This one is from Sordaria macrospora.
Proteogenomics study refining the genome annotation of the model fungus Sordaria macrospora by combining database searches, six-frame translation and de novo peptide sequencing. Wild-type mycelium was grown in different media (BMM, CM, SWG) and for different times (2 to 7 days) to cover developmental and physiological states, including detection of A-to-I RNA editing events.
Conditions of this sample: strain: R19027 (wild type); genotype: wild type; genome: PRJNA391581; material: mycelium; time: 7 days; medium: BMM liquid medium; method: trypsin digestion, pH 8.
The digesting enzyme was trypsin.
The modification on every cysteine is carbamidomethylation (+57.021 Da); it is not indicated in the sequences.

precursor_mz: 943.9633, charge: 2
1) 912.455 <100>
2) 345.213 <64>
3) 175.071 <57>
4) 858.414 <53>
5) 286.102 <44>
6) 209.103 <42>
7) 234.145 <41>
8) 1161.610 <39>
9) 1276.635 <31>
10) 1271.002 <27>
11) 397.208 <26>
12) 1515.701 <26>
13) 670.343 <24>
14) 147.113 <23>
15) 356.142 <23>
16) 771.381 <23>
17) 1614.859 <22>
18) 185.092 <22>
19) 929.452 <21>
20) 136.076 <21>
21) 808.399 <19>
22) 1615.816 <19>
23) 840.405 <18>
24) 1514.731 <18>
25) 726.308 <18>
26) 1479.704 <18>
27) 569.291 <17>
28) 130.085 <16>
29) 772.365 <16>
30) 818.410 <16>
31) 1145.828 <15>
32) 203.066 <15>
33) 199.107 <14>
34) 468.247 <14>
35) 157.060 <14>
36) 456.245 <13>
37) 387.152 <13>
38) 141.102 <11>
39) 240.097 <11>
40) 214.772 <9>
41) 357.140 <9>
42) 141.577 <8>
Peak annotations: 147.113 [y1 +K], 345.213 [y3 +PT], 1161.610 [y10], 209.103 [b2 +AH], 356.142 [b3 +M[+15.9949]], 726.308 [b6 +QQN], 130.085 [y1-17], 456.245 [y4-17], 1514.731 [y13-17]
Interpretation: AHM[+15.9949]QQNPGHHLFQPTK (strong, 90%)
Modifications: oxidation on M3; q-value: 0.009; Neutral mass: 1885.912 Da